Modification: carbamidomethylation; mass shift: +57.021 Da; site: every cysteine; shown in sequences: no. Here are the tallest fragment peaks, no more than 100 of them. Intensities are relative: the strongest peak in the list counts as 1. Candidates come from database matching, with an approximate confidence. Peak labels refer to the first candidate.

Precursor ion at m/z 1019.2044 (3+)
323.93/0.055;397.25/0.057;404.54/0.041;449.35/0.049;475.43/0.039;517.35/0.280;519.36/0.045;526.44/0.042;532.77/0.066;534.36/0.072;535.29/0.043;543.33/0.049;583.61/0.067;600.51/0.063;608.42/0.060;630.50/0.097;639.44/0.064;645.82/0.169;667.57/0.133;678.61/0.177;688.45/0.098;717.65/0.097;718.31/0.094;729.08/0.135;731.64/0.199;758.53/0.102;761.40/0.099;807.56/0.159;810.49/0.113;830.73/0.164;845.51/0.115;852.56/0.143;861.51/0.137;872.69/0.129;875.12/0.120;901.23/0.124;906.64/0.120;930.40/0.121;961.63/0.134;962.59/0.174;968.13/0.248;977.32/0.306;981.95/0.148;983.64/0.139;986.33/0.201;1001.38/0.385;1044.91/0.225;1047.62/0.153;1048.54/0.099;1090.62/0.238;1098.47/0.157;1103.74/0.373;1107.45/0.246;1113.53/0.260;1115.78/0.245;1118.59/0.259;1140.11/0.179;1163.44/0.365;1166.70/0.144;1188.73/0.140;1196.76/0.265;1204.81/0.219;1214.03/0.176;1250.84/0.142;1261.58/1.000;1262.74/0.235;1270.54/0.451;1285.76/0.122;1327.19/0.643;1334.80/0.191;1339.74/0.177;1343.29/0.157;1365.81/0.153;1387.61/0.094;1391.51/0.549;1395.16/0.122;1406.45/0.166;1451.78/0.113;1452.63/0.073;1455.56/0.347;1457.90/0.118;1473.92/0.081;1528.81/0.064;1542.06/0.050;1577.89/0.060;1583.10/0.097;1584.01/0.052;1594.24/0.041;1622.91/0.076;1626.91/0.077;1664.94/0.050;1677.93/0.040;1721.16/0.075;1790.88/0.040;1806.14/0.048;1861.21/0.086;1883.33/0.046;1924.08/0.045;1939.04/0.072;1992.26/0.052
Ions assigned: 404.54 y4; 517.35 y5; 630.50 y6; 731.64 y7; 830.73 y8; 906.64 y18 2+; 968.13 b20-H2O 2+; 977.32 b20 2+; 1103.74 y11; 1113.53 b23 2+ or b12-H2O; 1163.44 b24 2+; 1204.81 b25-H2O 2+; 1214.03 b25 2+; 1250.84 y12; 1261.58 b26-H2O 2+; 1270.54 b26 2+; 1285.76 y26-H2O 2+; 1327.19 b27 2+; 1391.51 b28 2+; 1455.56 b30 2+; 1473.92 b16; 1583.10 y15; 1584.01 y15 isotope; 1806.14 b19; 1992.26 b21-H2O
Call: LVVVGGGYIGSELGTAFANFGSEVTILEGAK 90%
Modifications: none
Formula: C139H219N33O44
Monoisotopic mass: 3054.5914 Da
Error: +0.0 ppm

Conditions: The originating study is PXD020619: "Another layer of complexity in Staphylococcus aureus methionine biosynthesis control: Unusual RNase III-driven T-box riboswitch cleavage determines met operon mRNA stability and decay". Derived from Staphylococcus aureus subsp. aureus str. Newman. Protease: trypsin. The fragment scans are low resolution (about ±0.5 m/z).